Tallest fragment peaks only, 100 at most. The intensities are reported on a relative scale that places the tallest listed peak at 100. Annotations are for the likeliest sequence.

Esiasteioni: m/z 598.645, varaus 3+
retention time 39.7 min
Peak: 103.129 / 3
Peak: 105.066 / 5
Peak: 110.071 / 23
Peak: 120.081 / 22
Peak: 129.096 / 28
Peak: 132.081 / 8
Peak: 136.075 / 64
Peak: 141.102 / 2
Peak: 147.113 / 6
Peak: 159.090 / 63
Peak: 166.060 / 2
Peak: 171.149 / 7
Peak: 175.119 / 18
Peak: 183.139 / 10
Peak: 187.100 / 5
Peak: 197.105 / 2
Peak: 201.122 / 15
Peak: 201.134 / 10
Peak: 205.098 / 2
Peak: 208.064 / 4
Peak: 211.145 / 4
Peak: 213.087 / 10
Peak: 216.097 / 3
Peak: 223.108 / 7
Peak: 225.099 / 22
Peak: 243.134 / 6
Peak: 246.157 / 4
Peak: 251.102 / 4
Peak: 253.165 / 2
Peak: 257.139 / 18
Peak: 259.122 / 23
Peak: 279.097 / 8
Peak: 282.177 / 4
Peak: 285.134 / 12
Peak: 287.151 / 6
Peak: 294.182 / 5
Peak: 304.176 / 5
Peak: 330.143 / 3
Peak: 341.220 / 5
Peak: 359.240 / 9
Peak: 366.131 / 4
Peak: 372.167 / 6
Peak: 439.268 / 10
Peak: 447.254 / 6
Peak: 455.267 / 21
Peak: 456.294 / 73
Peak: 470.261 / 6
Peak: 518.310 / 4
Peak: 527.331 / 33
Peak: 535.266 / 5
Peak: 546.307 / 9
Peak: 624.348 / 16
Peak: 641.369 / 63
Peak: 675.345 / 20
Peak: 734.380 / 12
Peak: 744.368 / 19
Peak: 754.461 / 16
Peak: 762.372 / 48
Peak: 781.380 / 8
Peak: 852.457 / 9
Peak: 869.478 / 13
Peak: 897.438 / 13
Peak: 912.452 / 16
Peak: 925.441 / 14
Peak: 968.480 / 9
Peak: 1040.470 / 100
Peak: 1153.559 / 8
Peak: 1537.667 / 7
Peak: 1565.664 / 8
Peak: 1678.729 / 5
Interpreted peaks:
- 175.119: y1
- 246.157: y2
- 359.240: y3
- 456.294: y4
- 527.331: y5
- 641.369: y6
- 754.461: y7
- 869.478: y8
- 304.176: b2
- 546.307: b4
- 675.345: b5
- 762.372: b6
- 925.441: b7
- 1040.470: b8
- 1153.559: b9
- 439.268: y4-NH3
- 624.348: y6-NH3
- 852.457: y8-NH3
- 287.151: b2-NH3
- 744.368: b6-H2O
- 518.310: a4
- 734.380: a6
- 211.145: PL internal
- 223.108: SY-CO internal
- 243.134: LE internal
- 251.102: SY internal
- 279.097: YD internal
- 366.131: SYD internal
- 120.081: immonium F
- 136.075: immonium Y
Possible identities:
1. FRLEESYDLNAPLAR, probability 99%
PTMs: none
Formula: C80H124N22O25
Calculated mass: 1792.9108 Da
Backbone bonds with an ion: 12 of 14
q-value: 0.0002
Stretches of unproven order: F1-R2, L3-E4

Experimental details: Proteins were digested with trypsin.